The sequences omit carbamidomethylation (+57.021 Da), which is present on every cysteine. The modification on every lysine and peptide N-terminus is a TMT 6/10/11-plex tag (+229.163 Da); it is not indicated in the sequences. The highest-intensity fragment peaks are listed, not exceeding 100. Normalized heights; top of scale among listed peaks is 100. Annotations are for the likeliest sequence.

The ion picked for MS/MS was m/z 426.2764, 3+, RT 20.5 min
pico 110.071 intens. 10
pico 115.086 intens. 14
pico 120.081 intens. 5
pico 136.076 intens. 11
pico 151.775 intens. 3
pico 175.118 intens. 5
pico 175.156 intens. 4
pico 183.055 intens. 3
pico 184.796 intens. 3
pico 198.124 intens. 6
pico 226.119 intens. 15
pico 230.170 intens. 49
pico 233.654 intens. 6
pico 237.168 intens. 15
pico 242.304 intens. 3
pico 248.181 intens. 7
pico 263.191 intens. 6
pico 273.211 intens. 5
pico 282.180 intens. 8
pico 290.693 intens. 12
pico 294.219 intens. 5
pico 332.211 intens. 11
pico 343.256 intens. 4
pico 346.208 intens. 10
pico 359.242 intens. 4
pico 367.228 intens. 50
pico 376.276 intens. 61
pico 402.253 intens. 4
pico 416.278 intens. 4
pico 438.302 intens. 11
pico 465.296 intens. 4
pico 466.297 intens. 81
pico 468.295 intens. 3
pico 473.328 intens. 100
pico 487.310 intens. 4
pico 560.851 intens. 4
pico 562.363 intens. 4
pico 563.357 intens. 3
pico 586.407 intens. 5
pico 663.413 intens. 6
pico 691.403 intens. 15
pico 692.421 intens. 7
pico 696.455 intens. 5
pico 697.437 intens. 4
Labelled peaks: {"immonium H": 110.071, "internal PQ-CO": 198.124, "internal PQ": 226.119, "cleaved tag": 230.170, "b2^2+": 233.654, "y2^2+": 237.168, "b3^2+": 282.180, "b4^2+": 346.208, "b1": 367.228, "y1": 376.276, "a2": 438.302, "b2": 466.297, "y2": 473.328, "b3": 563.357, "y3": 586.407, "a4": 663.413, "b4": 691.403, "y4-NH3": 697.437}
Possible identities: {"HVPQIPK": "98%"}
Modified residues: only the fixed ones
Molecular formula: C54[13C]8H103N13[15N]2O13
Mass error: +0.4 ppm
Bond coverage: 6 of 6
Taxon: Homo sapiens
Residues the ladder does not order: none

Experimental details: Taxon: Homo sapiens. Recorded for this sample: material: vitreous humor. The digestion used trypsin. The measurements used Orbitrap Exploris 480 as the mass spectrometer and HCD for fragmentation.